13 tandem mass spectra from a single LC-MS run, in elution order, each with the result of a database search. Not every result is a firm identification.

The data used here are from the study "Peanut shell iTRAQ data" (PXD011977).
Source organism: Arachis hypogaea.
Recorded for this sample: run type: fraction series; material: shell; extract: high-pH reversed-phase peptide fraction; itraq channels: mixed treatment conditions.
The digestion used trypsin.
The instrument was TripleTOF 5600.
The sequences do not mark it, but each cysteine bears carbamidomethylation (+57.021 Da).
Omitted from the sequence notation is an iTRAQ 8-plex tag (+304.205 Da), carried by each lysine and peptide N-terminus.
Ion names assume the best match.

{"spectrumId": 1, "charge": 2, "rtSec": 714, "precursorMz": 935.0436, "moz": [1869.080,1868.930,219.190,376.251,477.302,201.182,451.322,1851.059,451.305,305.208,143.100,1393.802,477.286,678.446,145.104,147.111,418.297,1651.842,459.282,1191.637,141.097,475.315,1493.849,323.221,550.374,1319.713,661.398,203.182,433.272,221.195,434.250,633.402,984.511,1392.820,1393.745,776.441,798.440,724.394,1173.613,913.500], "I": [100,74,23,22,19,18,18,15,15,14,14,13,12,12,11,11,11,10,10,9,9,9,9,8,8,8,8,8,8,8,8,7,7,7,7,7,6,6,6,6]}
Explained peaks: precursor = 1869.080, b1 = 376.251, b2 = 477.302, y1 = 451.322, y3 = 678.446, b2-H2O = 459.282, b9 = 1191.637, y11 = 1493.849, b10 = 1319.713, y10 = 1392.820, b5 = 776.441, b9-H2O = 1173.613
Possible peptides:
  ATPMASQSIQVK (99%)

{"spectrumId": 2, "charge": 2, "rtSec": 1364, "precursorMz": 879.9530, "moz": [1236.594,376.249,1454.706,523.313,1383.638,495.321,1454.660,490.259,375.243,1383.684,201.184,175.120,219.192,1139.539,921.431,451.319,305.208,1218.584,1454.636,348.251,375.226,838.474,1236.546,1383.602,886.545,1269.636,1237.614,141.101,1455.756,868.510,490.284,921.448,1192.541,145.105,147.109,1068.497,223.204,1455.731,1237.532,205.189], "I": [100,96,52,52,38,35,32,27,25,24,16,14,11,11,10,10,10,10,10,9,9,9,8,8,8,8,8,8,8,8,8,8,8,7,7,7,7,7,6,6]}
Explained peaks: y12 = 1236.594, b1 = 376.249, b2 = 523.313, y13 = 1383.638, a2 = 495.321, y4 = 490.259, y1 = 175.120, y11 = 1139.539, y9 = 921.431, y12-H2O = 1218.584, a1 = 348.251, b5 = 838.474, b10 = 1269.636, y10 = 1068.497
Possible peptides:
  AFPAFGTTGDDVTR (99%)

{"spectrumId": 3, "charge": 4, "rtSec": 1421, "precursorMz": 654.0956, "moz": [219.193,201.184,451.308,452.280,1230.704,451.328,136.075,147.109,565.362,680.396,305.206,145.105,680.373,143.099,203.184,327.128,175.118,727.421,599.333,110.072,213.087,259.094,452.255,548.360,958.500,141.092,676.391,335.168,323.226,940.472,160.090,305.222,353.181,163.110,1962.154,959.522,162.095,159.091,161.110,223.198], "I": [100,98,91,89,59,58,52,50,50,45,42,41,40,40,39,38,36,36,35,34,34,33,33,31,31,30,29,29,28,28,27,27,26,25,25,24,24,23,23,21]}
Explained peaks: b1 = 452.280, y9 = 1230.704, y1 = 451.328, y2 = 565.362, y3 = 680.396, b3 = 727.421, int PPGTV = 452.255, b6 = 958.500, b6-H2O = 940.472, int PPGT = 353.181
Possible peptides:
  FFQSGSPDNVPPGTVVDNK (90%)

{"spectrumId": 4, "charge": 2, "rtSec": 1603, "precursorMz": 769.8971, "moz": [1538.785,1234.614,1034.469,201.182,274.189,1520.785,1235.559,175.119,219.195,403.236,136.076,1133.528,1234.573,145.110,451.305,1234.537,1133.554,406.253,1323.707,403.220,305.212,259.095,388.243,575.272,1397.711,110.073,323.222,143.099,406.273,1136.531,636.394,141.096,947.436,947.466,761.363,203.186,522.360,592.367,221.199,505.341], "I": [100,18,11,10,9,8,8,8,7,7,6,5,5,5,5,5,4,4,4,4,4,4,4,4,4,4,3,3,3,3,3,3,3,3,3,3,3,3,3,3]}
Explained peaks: precursor = 1538.785, y8 = 1034.469, y2 = 274.189, y1 = 175.119, y3 = 403.236, y9 = 1133.528, b1 = 406.253, intact tag = 305.212, y5 = 575.272, y7 = 947.436, y6 = 761.363, b3 = 592.367
Possible peptides:
  TVSWWGDEVR (99%)

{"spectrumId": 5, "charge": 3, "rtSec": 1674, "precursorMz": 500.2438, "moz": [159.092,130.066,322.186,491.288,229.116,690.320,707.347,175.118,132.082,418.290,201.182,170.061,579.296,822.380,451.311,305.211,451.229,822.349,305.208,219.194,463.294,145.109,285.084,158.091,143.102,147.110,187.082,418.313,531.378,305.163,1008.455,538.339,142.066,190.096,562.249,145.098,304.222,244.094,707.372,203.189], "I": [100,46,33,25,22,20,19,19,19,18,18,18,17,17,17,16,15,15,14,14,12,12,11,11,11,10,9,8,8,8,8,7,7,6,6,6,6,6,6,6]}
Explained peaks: imm. W = 159.092, y2 = 322.186, b1 = 491.288, y5-NH3 = 690.320, y5 = 707.347, y1 = 175.118, y4 = 579.296, y6 = 822.380, intact tag = 305.211, y3 = 451.229, a1 = 463.294, y1-NH3 = 158.091, y2-NH3 = 305.163, y7 = 1008.455, int DQ = 244.094
Possible peptides:
  WWDQQEFR (99%)

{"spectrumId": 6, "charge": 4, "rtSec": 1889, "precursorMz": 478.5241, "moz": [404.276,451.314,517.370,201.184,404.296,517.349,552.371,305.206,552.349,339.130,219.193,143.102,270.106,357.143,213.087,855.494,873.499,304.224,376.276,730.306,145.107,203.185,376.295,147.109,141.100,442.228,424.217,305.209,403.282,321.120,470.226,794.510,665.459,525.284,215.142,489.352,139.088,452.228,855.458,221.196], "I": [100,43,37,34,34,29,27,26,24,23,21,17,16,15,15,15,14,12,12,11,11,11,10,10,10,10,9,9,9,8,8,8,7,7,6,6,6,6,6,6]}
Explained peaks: b1 = 404.276, y1 = 451.314, b2 = 517.370, y2 = 552.371, int PDGS = 357.143, b6-H2O = 855.494, b6 = 873.499, int PDGSL = 470.226, y3 = 665.459
Possible peptides:
  VLPDGSLMEITK (99%)

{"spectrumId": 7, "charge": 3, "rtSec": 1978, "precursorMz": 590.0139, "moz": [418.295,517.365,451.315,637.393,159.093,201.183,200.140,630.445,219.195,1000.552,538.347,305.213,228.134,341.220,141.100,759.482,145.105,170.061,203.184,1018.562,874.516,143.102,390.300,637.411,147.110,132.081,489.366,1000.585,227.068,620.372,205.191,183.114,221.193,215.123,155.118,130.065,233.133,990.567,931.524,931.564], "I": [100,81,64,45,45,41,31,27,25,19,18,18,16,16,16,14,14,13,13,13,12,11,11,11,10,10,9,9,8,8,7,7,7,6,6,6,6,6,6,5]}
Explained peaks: b1 = 418.295, b2 = 517.365, y1 = 451.315, y2 = 637.393, imm. W = 159.093, b3 = 630.445, b7-H2O = 1000.552, intact tag = 305.213, b4 = 759.482, b7 = 1018.562, b5 = 874.516, a1 = 390.300, a2 = 489.366, y2-NH3 = 620.372, a7 = 990.567, b6 = 931.524
Possible peptides:
  LVLEDGSIWK (99%)

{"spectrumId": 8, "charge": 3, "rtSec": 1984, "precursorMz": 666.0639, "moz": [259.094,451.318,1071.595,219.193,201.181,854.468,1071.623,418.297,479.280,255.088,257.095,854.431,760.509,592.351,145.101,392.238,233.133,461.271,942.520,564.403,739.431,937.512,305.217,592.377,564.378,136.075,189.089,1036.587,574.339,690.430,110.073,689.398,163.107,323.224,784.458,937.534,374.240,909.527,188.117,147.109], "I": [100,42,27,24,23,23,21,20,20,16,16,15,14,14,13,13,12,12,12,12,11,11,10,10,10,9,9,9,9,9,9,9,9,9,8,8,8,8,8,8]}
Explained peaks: y1 = 451.318, b1 = 418.297, y2 = 564.403, imm. Y = 136.075, b7 = 1036.587, b6 = 937.534
Possible peptides:
  LLGYGEVAEPVIK (99%)

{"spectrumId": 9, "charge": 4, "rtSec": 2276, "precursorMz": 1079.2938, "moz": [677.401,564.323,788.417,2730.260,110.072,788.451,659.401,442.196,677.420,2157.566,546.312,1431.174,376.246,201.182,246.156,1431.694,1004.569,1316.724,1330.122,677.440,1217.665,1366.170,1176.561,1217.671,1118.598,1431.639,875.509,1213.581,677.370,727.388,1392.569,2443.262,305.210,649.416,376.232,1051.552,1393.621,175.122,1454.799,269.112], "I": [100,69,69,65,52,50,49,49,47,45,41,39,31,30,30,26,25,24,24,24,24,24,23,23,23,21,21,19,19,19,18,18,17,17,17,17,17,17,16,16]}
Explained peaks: b3 = 564.323, y7 = 788.417, y24 = 2730.260, imm. H = 110.072, b4-H2O = 659.401, b4 = 677.420, precursor²⁺ = 2157.566, b3-H2O = 546.312, y25²⁺ = 1431.174, b1 = 376.246, y2 = 246.156, b7 = 1004.569, b10 = 1316.724, y23²⁺ = 1330.122, b9 = 1217.665, y10 = 1176.561, b8 = 1118.598, b6 = 875.509, y21-NH3²⁺ = 1213.581, b11²⁺ = 727.388, intact tag = 305.210, a4 = 649.416
Possible peptides:
  ATSIPTENVVHMATDQVNIRPVEDSEWSDIQATEAR (90%)

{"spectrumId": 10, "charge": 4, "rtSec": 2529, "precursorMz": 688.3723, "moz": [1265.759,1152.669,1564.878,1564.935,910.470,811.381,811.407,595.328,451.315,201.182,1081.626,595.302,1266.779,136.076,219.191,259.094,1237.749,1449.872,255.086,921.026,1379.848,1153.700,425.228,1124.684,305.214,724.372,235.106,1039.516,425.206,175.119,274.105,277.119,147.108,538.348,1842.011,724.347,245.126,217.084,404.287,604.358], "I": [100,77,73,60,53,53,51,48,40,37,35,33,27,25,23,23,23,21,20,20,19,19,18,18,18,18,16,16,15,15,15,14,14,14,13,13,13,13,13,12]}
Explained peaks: b7 = 1265.759, b6 = 1152.669, b10 = 1564.935, y8 = 910.470, y7 = 811.407, y5 = 595.328, b5 = 1081.626, imm. Y = 136.076, b9 = 1449.872, b12²⁺ = 921.026, intact tag = 305.214, y6 = 724.372, y9 = 1039.516, y1 = 175.119, int SEG = 274.105, int FE = 277.119, y2-NH3 = 245.126, int SE = 217.084
Possible peptides:
  KGTGEALLADFEVSEGIYSR (99%)

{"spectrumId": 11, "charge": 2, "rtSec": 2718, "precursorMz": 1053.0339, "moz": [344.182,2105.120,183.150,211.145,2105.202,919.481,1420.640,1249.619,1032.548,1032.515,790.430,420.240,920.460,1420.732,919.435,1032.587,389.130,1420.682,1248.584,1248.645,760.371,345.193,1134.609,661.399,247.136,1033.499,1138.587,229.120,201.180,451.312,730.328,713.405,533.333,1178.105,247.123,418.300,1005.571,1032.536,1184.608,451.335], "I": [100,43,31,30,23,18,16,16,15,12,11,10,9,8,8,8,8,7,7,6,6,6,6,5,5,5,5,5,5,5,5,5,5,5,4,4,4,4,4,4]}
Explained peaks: y3 = 344.182, b5 = 919.481, b6 = 1032.548, b4 = 790.430, b1 = 420.240, int TDGD = 389.130, b10 = 1420.682, b8 = 1248.645, b3 = 661.399, y2-H2O = 229.120, b2 = 533.333
Possible peptides:
  DLQEEITDGDVEIPLD (99%)

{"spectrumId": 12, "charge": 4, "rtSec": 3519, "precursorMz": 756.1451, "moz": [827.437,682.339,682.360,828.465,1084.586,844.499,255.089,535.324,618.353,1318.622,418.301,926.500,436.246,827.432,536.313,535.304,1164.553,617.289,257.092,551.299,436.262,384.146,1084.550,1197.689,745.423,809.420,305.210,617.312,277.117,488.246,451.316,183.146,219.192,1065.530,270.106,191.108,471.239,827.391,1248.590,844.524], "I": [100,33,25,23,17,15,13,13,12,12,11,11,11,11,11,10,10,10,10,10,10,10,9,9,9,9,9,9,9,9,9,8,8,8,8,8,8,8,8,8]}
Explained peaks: y7 = 827.437, b3 = 682.360, y10 = 1084.586, b2 = 535.324, b3-CH4SO = 618.353, b10-H2O = 1318.622, y8 = 926.500, b1 = 436.246, b8 = 1164.553, y5 = 617.289, y7-H2O = 809.420, intact tag = 305.210, int FE = 277.117, int PGD = 270.106, y4-NH3 = 471.239, b9-NH3 = 1248.590
Possible peptides:
  MVM[+15.9949]PGDNVTAVFELISAVPLEQGQR (85%)

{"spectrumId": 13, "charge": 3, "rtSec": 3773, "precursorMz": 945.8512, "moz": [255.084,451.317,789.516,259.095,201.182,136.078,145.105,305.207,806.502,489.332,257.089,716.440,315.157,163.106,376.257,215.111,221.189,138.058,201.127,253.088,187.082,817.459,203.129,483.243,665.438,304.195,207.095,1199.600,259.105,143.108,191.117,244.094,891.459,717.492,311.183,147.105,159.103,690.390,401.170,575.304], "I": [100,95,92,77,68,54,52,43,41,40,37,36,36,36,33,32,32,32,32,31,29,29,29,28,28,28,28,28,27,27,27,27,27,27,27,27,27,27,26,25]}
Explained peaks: y1 = 451.317, y4 = 789.516, imm. Y = 136.078, b5 = 806.502, b2 = 489.332, b1 = 376.257, b8 = 1199.600
Possible peptides:
  AIGFIDM[+15.9949]MIDYSIANAPLQK (55%)
  AIGFIDMM[+15.9949]IDYSIANAPLQK (35%)